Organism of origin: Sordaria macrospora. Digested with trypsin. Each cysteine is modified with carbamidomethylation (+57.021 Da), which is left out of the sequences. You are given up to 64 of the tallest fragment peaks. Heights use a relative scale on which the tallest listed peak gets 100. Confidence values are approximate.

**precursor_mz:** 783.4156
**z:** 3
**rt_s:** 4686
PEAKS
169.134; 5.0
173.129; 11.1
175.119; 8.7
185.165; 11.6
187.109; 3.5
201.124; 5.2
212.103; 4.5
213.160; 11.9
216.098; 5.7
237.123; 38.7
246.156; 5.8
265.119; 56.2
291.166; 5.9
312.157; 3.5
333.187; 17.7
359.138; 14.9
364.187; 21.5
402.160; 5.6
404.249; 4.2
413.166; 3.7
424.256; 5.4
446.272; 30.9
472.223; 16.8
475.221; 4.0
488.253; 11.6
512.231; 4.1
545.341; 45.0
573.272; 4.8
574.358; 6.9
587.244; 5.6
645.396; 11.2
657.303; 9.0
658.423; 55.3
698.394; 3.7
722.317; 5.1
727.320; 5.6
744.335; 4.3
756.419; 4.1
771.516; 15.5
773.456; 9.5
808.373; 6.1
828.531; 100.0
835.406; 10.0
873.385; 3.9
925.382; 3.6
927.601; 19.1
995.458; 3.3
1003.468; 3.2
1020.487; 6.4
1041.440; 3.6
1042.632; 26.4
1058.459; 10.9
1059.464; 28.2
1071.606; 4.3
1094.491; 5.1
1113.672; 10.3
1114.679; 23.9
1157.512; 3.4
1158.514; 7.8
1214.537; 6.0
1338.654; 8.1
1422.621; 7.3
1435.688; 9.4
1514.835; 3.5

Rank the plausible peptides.
  TYVPNM[Oxidation]IGGASQADVGILVISAR (prob. 0.99)

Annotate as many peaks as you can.
y8 = 828.531; b2 = 265.119; y6 = 658.423; y5 = 545.341; a2 = 237.123; y4 = 446.272; y10 = 1042.632; b3 = 364.187; y9 = 927.601; y3 = 333.187; internal-PNM[Oxidation]I = 472.223; y7 = 771.516; internal-PNM[Oxidation] = 359.138; internal-LV = 213.160; internal-LV-CO = 185.165; internal-IS-CO = 173.129; y11 = 1113.672; b7 = 835.406; y1 = 175.119; b10 = 1020.487; y2 = 246.156; internal-SQ = 216.098; internal-SQAD = 402.160; internal-IS = 201.124; b6 = 722.317; internal-PN = 212.103; b10-NH3 = 1003.468

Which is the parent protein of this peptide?
Elongation factor 1-alpha (SMACR_03426, A0A8S8ZCE2), residues 391 to 413.

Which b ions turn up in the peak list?
b2, b3, b6, b7 and b10.

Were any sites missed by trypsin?
It has none.

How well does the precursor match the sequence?
By calculation the m/z is 783.4141, which means an error of +1.9 ppm.